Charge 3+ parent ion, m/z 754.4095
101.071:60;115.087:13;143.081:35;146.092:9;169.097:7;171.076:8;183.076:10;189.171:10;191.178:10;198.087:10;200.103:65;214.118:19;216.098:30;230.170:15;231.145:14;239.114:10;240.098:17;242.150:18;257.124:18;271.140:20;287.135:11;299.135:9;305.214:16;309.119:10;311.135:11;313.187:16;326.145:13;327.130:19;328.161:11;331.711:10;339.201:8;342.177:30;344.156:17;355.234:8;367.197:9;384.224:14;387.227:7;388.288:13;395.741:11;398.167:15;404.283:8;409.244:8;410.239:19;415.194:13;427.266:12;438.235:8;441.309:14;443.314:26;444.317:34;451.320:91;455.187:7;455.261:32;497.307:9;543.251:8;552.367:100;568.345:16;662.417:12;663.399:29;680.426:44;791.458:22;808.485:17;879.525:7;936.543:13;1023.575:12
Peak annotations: {"451.320": "y1 +K[TMTpro]", "552.367": "y2 +T", "680.426": "y3 +Q", "808.485": "y4 +Q", "879.525": "y5 +A", "936.543": "y6 +G", "1023.575": "y7 +S", "143.081": "b2 +AA", "214.118": "b3 +A", "342.177": "b4 +Q", "455.261": "b5 +L", "568.345": "b6 +L", "662.417": "y3-18", "663.399": "y3-17", "331.711": "y3-18^2", "791.458": "y4-17", "395.741": "y4-18^2", "438.235": "b5-17", "115.087": "a2", "427.266": "a5", "198.087": "int QS-18", "200.103": "int AQ", "216.098": "int QS", "242.150": "int QL", "257.124": "int QQ", "271.140": "int AAQ", "287.135": "int SQA", "313.187": "int AQL", "326.145": "int QSQ-18", "328.161": "int QAQ", "344.156": "int QSQ", "355.234": "int QLL", "384.224": "int AAQL", "415.194": "int QSQA", "101.071": "immonium Q", "305.214": "tag ion"}
Proposed sequence: AAAQLLQSQAQQSGAQQTK[TMTpro] (firm)
Modified residues: a TMTpro tag on K19; Error: -1.3 ppm; Backbone bonds with an ion: 12 of 18; Protein: Septin-11 (SEPTIN11, Q9NVA2); Observed mass: 2260.207 Da; Residues the ladder does not order: Q7-Q12

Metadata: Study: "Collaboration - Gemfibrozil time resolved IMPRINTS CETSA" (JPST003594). Species of origin: Homo sapiens. Experimental condition: strain: PC3; fraction: 7. The protein sample was treated with trypsin for digestion. Note that the data were acquired on Q Exactive with HCD fragmentation.